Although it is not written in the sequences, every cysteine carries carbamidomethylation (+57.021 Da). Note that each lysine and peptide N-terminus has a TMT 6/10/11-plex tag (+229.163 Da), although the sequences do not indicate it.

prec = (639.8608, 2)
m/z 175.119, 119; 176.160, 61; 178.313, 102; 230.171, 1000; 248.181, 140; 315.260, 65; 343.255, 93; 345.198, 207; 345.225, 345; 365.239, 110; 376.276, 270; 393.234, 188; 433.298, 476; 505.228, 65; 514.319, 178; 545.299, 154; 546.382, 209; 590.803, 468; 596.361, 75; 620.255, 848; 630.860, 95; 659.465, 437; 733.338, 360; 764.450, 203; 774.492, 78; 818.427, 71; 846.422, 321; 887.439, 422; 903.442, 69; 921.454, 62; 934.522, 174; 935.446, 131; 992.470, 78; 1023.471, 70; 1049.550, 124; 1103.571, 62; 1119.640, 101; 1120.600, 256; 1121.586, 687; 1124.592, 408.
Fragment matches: 376.276 y1, 433.298 y2, 546.382 y3, 659.465 y4, 774.492 y5, 934.522 y6, 345.198 b1, 505.228 b2, 620.255 b3, 733.338 b4, 846.422 b5, 903.442 b6, 818.427 a5, 630.860 p-H2O^2, 230.171 whole tag
Top candidate: DCDLIGK (99%)
Elemental formula: C49[13C]8H97N11[15N]2O17S
Theoretical neutral mass: 1277.7055 Da
Bond coverage: 6 of 6
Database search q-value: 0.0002
Neutral mass: 1277.707 Da
Order not fixed by the main ion series: none
Looks chimeric with: YPVCADGLR, charge 2, m/z 640.34; its peaks: 175.119 y1, 345.225 y3, 887.439 y8, 935.446 b6, 992.470 b7

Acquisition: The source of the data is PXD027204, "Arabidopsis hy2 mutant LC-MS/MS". Species sampled: Arabidopsis thaliana. Recorded for this sample: strain: Col-4; material: seedlings; genotype: wild type; medium: half-strength Murashige and Skoog, 1% sucrose, agar; fraction: 5. Proteins were subjected to digestion with trypsin. Peptides were fragmented with HCD and the spectra were recorded on Orbitrap Fusion Lumos.